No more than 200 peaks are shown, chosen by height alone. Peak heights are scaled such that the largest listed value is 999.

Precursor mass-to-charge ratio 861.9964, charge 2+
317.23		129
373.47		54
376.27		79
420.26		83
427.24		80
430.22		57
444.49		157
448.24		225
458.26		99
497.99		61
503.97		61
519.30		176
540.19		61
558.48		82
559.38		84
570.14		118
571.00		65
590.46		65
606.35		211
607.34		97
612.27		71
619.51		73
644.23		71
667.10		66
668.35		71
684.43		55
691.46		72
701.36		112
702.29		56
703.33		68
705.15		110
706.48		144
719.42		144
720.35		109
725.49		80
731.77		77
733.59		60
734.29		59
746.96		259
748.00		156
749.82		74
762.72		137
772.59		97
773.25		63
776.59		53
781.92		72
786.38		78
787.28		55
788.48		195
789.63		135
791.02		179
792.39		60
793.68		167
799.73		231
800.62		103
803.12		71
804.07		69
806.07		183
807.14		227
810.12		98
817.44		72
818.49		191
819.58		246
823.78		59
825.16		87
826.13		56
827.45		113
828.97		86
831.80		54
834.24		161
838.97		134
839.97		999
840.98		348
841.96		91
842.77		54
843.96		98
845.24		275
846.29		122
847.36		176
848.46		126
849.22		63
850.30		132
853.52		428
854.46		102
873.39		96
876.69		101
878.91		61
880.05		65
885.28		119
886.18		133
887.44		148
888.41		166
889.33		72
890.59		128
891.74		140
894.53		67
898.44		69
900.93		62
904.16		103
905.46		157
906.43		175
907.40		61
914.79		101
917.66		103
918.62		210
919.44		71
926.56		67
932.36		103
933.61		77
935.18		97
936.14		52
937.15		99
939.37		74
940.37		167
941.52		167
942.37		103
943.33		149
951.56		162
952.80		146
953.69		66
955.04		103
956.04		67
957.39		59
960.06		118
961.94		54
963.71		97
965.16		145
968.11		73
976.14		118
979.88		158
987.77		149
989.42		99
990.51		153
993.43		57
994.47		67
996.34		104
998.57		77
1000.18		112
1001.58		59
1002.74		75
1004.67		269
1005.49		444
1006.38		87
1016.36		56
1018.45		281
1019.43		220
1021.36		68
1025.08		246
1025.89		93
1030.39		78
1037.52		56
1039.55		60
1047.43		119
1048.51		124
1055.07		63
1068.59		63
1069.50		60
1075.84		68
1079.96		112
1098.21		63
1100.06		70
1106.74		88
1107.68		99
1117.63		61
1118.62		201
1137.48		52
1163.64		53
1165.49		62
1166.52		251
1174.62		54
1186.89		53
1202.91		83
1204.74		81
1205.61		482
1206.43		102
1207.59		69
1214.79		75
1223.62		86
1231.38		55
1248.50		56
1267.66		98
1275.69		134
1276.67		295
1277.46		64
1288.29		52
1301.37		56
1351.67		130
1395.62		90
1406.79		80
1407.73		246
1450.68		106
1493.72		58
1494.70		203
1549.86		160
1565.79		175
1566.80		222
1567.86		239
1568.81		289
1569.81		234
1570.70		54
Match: [TMT6plex]-SMASLSVLFGQVVR, 90%
Modifications: a TMT 6/10/11-plex tag on the N-terminus | Chemical formula: C74[13C]4H132N19[15N]O21S | Precursor mass error: +4.7 ppm | Backbone bonds with an ion: 9 of 13 | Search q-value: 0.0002 | Precursor neutral mass: 1721.978 Da | Order taken from the database: G10-R14
Assigned peaks: b1 317.23; a2 420.26; b2-18 430.22; b2 448.24; b3 519.30; y5 558.48; b4 606.35; b4 isotope 607.34; a5 691.46; b5-18 701.36; b5-18 isotope 702.29; b5 719.42; b6-18 788.48; y7 818.49; b7-18 887.44; b7 905.46; y8 917.66; y9 1004.67; b8 1018.45; b8 isotope 1019.43; y10 1117.63; y11 1204.74; y12 1275.69; y13 1406.79

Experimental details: This sample is of Mus musculus origin. The peptides come from proteins digested with trypsin. The fragmentation method was CID, and the measurements were made on LTQ Orbitrap Velos. Fragments were measured at unit resolution, so match them within 0.5 m/z.